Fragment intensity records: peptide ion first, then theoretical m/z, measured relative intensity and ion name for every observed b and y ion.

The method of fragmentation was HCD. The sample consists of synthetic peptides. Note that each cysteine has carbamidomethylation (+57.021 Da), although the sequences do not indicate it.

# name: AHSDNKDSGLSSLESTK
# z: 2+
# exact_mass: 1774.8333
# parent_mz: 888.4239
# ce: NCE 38
147.113 ... 19 <y1> | 209.103 ... 100 <b2> | 248.160 ... 21 <y2> | 296.135 ... 16 <b3> | 335.193 ... 40 <y3> |
411.162 ... 11 <b4> | 464.235 ... 16 <y4> | 525.205 ... 8 <b5> | 577.319 ... 7 <y5> | 600.268 ... 2 <b12 2+> |
626.325 ... 1 <y12 2+> | 653.300 ... 2 <b6> | 664.351 ... 11 <y6> | 751.383 ... 16 <y7> | 768.327 ... 4 <b7> |
784.376 ... 2 <y15 2+> | 852.905 ... 5 <y16 2+> | 855.359 ... 2 <b8> | 864.467 ... 4 <y8> | 921.489 ... 9 <y9> |
1008.521 ... 16 <y10> | 1025.465 ... 5 <b10> | 1112.497 ... 1 <b11> | 1123.548 ... 15 <y11> | 1199.529 ... 1 <b12> |
1251.643 ... 5 <y12> | 1365.686 ... 5 <y13> | 1480.713 ... 1 <y14> | 1567.745 ... 5 <y15>

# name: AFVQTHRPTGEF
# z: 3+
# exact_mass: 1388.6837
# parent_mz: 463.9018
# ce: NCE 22
166.086 ... 29 <y1> | 219.113 ... 16 <b2> | 295.129 ... 1 <y2> | 318.181 ... 1 <b3> | 342.677 ... 1 <b6 2+> |
352.150 ... 1 <y3> | 420.727 ... 1 <b7 2+> | 422.209 ... 1 <y7 2+> | 446.240 ... 1 <b4> | 472.733 ... 2 <y8 2+> |
519.778 ... 1 <b9 2+> | 536.762 ... 6 <y9 2+> | 547.287 ... 1 <b5> | 548.288 ... 4 <b10 2+> | 550.251 ... 1 <y5> |
586.296 ... 100 <y10 2+> | 612.810 ... 73 <b11 2+> | 659.831 ... 23 <y11 2+> | 684.346 ... 1 <b6> | 706.352 ... 1 <y6> |
840.448 ... 1 <b7> | 843.411 ... 1 <y7> | 944.458 ... 2 <y8> | 1072.517 ... 1 <y9>

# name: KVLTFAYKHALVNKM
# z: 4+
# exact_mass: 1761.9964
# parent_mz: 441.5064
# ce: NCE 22
150.058 ... 44 <y1> | 228.171 ... 6 <b2> | 246.136 ... 5 <y4 2+> | 278.153 ... 12 <y2> | 338.197 ... 14 <y6 2+> |
341.255 ... 11 <b3> | 363.547 ... 10 <b9 3+> | 368.539 ... 13 <y9 3+> | 387.226 ... 13 <b10 3+> | 392.196 ... 28 <y3> |
424.920 ... 20 <b11 3+> | 457.943 ... 6 <b12 3+> | 470.773 ... 18 <y8 2+> | 474.924 ... 14 <y12 3+> | 491.265 ... 91 <y4> |
512.618 ... 63 <y13 3+> | 538.656 ... 25 <b14 3+> | 544.816 ... 27 <b9 2+> | 545.641 ... 97 <y14 3+> | 552.305 ... 81 <y9 2+> |
580.335 ... 58 <b10 2+> | 587.824 ... 100 <y10 2+> | 589.371 ... 34 <b5> | 604.349 ... 17 <y5> | 636.877 ... 22 <b11 2+> |
660.408 ... 9 <b6> | 661.358 ... 39 <y11 2+> | 675.386 ... 7 <y6> | 686.411 ... 7 <b12 2+> | 711.882 ... 33 <y12 2+> |
743.432 ... 10 <b13 2+> | 768.424 ... 5 <y13 2+> | 812.445 ... 7 <y7>

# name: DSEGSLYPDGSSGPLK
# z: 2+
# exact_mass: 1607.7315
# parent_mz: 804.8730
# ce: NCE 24
147.113 ... 1 <y1> | 203.066 ... 2 <b2> | 260.197 ... 1 <y2> | 332.109 ... 2 <b3> | 357.250 ... 1 <y3> |
389.130 ... 4 <b4> | 414.271 ... 2 <y4> | 429.222 ... 1 <y9 2+> | 476.162 ... 6 <b5> | 501.303 ... 2 <y5> |
510.753 ... 2 <y10 2+> | 567.295 ... 1 <y11 2+> | 588.335 ... 1 <y6> | 589.246 ... 12 <b6> | 610.812 ... 1 <y12 2+> |
639.322 ... 1 <y13 2+> | 645.357 ... 5 <y7> | 703.844 ... 2 <y14 2+> | 747.360 ... 1 <y15 2+> | 752.310 ... 14 <b7> |
760.384 ... 2 <y8> | 849.362 ... 1 <b8> | 857.436 ... 100 <y9> | 964.389 ... 1 <b9> | 1020.500 ... 41 <y10> |
1108.443 ... 1 <b11> | 1133.584 ... 10 <y11> | 1195.475 ... 1 <b12> | 1220.616 ... 4 <y12> | 1252.496 ... 1 <b13> |
1277.637 ... 6 <y13> | 1406.680 ... 1 <y14> | 1462.633 ... 1 <b15>

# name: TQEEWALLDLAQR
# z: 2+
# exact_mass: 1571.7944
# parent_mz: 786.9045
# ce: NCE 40
175.119 ... 100 <y1> | 230.114 ... 54 <b2> | 303.178 ... 7 <y2> | 359.156 ... 16 <b3> | 374.215 ... 11 <y3> |
487.299 ... 50 <y4> | 602.326 ... 20 <y5> | 715.410 ... 19 <y6> | 828.494 ... 21 <y7> | 899.531 ... 26 <y8> |
1085.610 ... 26 <y9> | 1214.653 ... 13 <y10> | 1343.695 ... 15 <y11>

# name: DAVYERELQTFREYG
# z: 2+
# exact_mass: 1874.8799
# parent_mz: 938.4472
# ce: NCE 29
187.071 ... 5 <b2> | 239.103 ... 2 <y2> | 286.140 ... 8 <b3> | 449.203 ... 2 <b4> | 524.246 ... 3 <y4> |
649.828 ... 22 <y10 2+> | 671.315 ... 3 <y5> | 734.347 ... 1 <b6> | 754.878 ... 11 <b12 2+> | 772.362 ... 5 <y6> |
795.881 ... 2 <y12 2+> | 819.400 ... 14 <b13 2+> | 845.415 ... 2 <y13 2+> | 863.389 ... 8 <b7> | 880.934 ... 100 <y14 2+> |
900.421 ... 4 <y7> | 900.931 ... 7 <b14 2+> | 976.473 ... 4 <b8> | 1013.505 ... 5 <y8> | 1104.532 ... 4 <b9> |
1142.548 ... 5 <y9> | 1205.580 ... 2 <b10>

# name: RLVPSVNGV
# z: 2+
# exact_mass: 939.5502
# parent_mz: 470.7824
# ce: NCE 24
118.086 ... 19 <y1> | 175.108 ... 40 <y2> | 270.192 ... 4 <b2> | 289.151 ... 17 <y3> | 369.261 ... 100 <b3> |
388.219 ... 4 <y4> | 412.243 ... 26 <b8 2+> | 553.346 ... 42 <b5> | 572.304 ... 29 <y6> | 652.414 ... 71 <b6> |
766.457 ... 58 <b7> | 823.478 ... 27 <b8>

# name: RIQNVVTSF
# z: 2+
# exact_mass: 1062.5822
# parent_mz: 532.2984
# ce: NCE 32
166.086 ... 69 <y1> | 253.118 ... 70 <y2> | 256.651 ... 7 <b4 2+> | 306.185 ... 16 <b5 2+> | 354.166 ... 10 <y3> |
355.719 ... 2 <b6 2+> | 398.251 ... 8 <b3> | 406.243 ... 12 <b7 2+> | 512.294 ... 48 <b4> | 611.362 ... 85 <b5> |
710.431 ... 100 <b6> | 811.478 ... 59 <b7> | 898.510 ... 23 <b8>

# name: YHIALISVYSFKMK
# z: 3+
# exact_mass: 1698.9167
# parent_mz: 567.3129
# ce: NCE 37
147.113 ... 71 <y1> | 243.129 ... 6 <b4 2+> | 278.153 ... 10 <y2> | 301.130 ... 92 <b2> | 406.248 ... 12 <y3> |
414.214 ... 45 <b3> | 485.251 ... 68 <b4> | 553.317 ... 35 <y4> | 598.335 ... 100 <b5> | 640.349 ... 62 <y5> |
711.419 ... 32 <b6> | 798.451 ... 19 <b7> | 803.412 ... 74 <y6> | 989.512 ... 37 <y8>

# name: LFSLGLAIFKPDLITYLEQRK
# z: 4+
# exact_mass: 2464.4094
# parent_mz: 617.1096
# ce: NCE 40
147.113 ... 42 <y1> | 261.160 ... 64 <b2> | 348.192 ... 12 <b3> | 431.272 ... 26 <y3> | 469.259 ... 13 <y7 2+> |
560.315 ... 36 <y4> | 673.399 ... 49 <y5> | 688.383 ... 57 <y11 2+> | 752.430 ... 24 <y12 2+> | 836.462 ... 48 <y6> |
918.025 ... 11 <y15 2+> | 937.510 ... 70 <y7> | 1163.678 ... 15 <y9> | 1375.758 ... 100 <y11> | 1650.921 ... 8 <y13>

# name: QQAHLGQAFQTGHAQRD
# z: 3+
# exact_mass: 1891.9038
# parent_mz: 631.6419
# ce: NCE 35
257.124 ... 31 <b2> | 290.146 ... 9 <y2> | 313.654 ... 30 <y5 2+> | 318.167 ... 7 <b6 2+> | 328.162 ... 11 <b3> |
342.165 ... 15 <y6 2+> | 382.196 ... 7 <b7 2+> | 392.688 ... 13 <y7 2+> | 417.714 ... 5 <b8 2+> | 418.204 ... 26 <y3> |
465.220 ... 5 <b4> | 489.242 ... 68 <y4> | 491.249 ... 6 <b9 2+> | 530.252 ... 10 <y9 2+> | 565.771 ... 10 <y10 2+> |
578.305 ... 10 <b5> | 626.300 ... 54 <y5> | 635.326 ... 20 <b6> | 658.311 ... 13 <y12 2+> | 683.322 ... 79 <y6> |
714.853 ... 6 <y13 2+> | 763.385 ... 7 <b7> | 783.382 ... 12 <y14 2+> | 784.370 ... 100 <y7> | 834.422 ... 15 <b8> |
912.428 ... 55 <y8> | 981.490 ... 10 <b9> | 1059.497 ... 28 <y9> | 1130.534 ... 20 <y10> | 1315.614 ... 21 <y12> |
1428.698 ... 6 <y13>

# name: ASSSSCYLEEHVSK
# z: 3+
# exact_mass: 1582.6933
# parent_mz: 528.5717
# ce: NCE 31
147.113 ... 54 <y1> | 159.076 ... 100 <b2> | 234.145 ... 74 <y2> | 300.161 ... 5 <y5 2+> | 333.213 ... 33 <y3> |
364.682 ... 6 <y6 2+> | 421.224 ... 14 <y7 2+> | 470.272 ... 39 <y4> | 502.756 ... 23 <y8 2+> | 582.771 ... 51 <y9 2+> |
599.315 ... 43 <y5> | 626.287 ... 83 <y10 2+> | 669.803 ... 77 <y11 2+> | 713.319 ... 98 <y12 2+> | 728.357 ... 95 <y6> |
756.835 ... 49 <y13 2+> | 841.441 ... 76 <y7> | 1004.505 ... 57 <y8> | 1164.535 ... 19 <y9> | 1251.567 ... 12 <y10>

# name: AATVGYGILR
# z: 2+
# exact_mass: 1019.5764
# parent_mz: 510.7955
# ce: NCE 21
143.081 ... 13 <b2> | 175.119 ... 3 <y1> | 244.129 ... 26 <b3> | 288.203 ... 5 <y2> | 339.700 ... 1 <y6 2+> |
343.198 ... 13 <b4> | 389.235 ... 4 <y7 2+> | 400.219 ... 6 <b5> | 401.287 ... 3 <y3> | 439.758 ... 41 <y8 2+> |
458.309 ... 21 <y4> | 475.277 ... 4 <y9 2+> | 563.282 ... 3 <b6> | 620.304 ... 1 <b7> | 621.372 ... 19 <y5> |
678.393 ... 100 <y6> | 733.388 ... 1 <b8> | 777.462 ... 22 <y7> | 846.472 ... 1 <b9> | 878.509 ... 15 <y8> |
949.547 ... 1 <y9>

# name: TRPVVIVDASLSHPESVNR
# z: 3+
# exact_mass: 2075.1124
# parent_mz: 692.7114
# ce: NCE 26
175.119 ... 6 <y1> | 258.156 ... 13 <b2> | 351.182 ... 4 <y6 2+> | 419.712 ... 18 <y7 2+> | 440.766 ... 4 <b8 2+> |
463.228 ... 16 <y8 2+> | 475.262 ... 6 <y4> | 476.285 ... 9 <b9 2+> | 519.770 ... 6 <y9 2+> | 553.346 ... 4 <b5> |
563.286 ... 5 <y10 2+> | 598.805 ... 23 <y11 2+> | 619.859 ... 8 <b12 2+> | 666.430 ... 8 <b6> | 688.388 ... 34 <b13 2+> |
701.358 ... 100 <y6> | 765.498 ... 6 <b7> | 811.928 ... 4 <y15 2+> | 838.417 ... 19 <y7> | 880.525 ... 17 <b8> |
909.989 ... 35 <y17 2+> | 925.449 ... 19 <y8> | 1151.678 ... 7 <b11> | 1238.710 ... 17 <b12>